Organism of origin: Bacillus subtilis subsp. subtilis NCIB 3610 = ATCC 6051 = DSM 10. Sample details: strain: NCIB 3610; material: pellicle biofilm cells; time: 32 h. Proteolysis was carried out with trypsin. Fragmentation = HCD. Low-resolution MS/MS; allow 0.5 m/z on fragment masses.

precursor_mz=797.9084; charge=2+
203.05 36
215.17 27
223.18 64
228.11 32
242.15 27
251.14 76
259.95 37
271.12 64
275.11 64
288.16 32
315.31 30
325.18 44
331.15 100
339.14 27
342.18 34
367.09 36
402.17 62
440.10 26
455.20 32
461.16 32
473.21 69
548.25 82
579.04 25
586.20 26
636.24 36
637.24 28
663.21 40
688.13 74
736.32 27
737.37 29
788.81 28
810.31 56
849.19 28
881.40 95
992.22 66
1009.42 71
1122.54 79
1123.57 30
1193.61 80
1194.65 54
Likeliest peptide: AMQAALQAFDSWKK (0.99)
Modified residues: none
Formula: C72H111N19O20S
Mass error: +3.1 ppm
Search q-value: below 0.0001
From protein: 1-pyrroline-5-carboxylate dehydrogenase (rocA, P39634)
Observed mass: 1593.802 Da
Fragment matches:
- y2, 275.11
- y3, 461.16
- y4, 548.25
- y5, 663.21
- y6, 810.31
- y7, 881.40
- y8, 1009.42
- y9, 1122.54
- y10, 1193.61
- b2, 203.05
- b3, 331.15
- b4, 402.17
- b5, 473.21
- b6, 586.20
- b5-H2O, 455.20
- precursor-H2O++, 788.81
- y9 13C, 1123.57
- y10 13C, 1194.65